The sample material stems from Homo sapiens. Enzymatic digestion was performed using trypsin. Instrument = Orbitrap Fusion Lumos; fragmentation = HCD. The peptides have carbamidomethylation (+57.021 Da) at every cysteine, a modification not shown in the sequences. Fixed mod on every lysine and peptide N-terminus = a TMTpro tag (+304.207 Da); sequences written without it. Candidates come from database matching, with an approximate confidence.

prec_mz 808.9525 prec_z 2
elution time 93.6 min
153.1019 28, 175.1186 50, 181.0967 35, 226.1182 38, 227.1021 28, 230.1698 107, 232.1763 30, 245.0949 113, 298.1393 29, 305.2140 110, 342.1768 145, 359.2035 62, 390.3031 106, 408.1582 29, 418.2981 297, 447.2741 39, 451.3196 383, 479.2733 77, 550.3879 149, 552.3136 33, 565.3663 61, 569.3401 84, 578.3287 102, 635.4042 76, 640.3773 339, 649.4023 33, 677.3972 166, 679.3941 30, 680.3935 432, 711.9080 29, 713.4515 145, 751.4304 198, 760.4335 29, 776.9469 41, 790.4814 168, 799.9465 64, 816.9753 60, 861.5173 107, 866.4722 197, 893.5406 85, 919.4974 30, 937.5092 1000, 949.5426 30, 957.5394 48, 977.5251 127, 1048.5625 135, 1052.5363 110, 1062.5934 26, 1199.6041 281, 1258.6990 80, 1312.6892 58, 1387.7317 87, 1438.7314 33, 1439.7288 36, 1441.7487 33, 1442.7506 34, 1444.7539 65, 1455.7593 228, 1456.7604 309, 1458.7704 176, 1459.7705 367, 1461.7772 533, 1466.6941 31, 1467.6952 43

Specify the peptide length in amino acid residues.
It has 12 residues.

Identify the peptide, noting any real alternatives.
LFDAPEAPLPSR [high, 99%]

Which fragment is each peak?
175.1186,y1
359.2035,y3
569.3401,y5
640.3773,y6
866.4722,y8
937.5092,y9
1052.5363,y10
1199.6041,y11
418.2981,b1
565.3663,b2
680.3935,b3
751.4304,b4
977.5251,b6
1048.5625,b7
1258.6990,b9
342.1768,y3-17
552.3136,y5-17
919.4974,y9-18
390.3031,a1
799.9465,parent-18^2
227.1021,int(PE)
298.1393,int(APE)
305.2140,cleaved tag

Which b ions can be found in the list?
b1, b2, b3, b4, b6, b7 and b9.

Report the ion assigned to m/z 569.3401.
m/z 569.3401 is labelled y5, which refers to the last 5 residues (PLPSR), charge 1+.